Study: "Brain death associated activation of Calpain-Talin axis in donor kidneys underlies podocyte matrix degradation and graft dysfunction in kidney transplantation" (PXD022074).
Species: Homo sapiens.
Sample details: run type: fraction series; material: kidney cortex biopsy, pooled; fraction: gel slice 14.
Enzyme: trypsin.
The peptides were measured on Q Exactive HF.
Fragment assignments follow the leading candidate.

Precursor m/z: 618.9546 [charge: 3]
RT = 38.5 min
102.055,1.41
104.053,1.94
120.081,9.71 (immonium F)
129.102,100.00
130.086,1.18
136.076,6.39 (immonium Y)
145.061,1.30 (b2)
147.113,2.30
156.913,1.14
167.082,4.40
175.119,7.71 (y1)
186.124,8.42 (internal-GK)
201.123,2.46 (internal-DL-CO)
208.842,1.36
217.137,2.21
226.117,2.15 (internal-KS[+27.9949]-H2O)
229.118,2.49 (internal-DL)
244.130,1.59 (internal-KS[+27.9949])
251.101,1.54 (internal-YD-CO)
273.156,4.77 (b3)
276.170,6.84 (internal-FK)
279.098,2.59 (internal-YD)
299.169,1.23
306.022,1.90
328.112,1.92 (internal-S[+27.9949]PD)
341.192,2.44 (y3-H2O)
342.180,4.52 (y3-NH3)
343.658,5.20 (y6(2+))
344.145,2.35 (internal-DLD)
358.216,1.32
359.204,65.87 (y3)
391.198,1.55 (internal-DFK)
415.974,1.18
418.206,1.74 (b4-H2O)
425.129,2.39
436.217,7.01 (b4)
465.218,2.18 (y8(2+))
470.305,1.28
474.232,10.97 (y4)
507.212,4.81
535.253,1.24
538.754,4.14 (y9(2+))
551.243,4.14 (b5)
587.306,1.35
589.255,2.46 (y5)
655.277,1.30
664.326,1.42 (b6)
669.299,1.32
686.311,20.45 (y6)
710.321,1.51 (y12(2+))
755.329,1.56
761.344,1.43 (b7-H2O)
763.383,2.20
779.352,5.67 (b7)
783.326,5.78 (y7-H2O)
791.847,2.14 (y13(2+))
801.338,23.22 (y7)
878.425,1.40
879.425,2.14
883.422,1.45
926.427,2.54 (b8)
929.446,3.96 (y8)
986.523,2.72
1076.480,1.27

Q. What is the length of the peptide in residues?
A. 16 amino acid residues.

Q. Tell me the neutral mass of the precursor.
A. The m/z less the proton mass (1.00728), all multiplied by 3, is 1853.842 Da.

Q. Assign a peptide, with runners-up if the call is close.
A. SGKYDLDFKS[+27.9949]PDDPSR
P(correct): 0.90
Runners-up: -

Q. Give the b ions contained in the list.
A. b2, b3, b4, b5, b6, b7 and b8.

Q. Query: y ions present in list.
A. y1, y3, y4, y5, y6, y7, y8, y9, y12 and y13.

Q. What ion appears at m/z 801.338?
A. It is y7 at m/z 801.338: the last 7 residues (SPDDPSR), charge 1+.

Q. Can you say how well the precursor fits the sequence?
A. The m/z calculates to 618.9550, so the error is -0.6 ppm.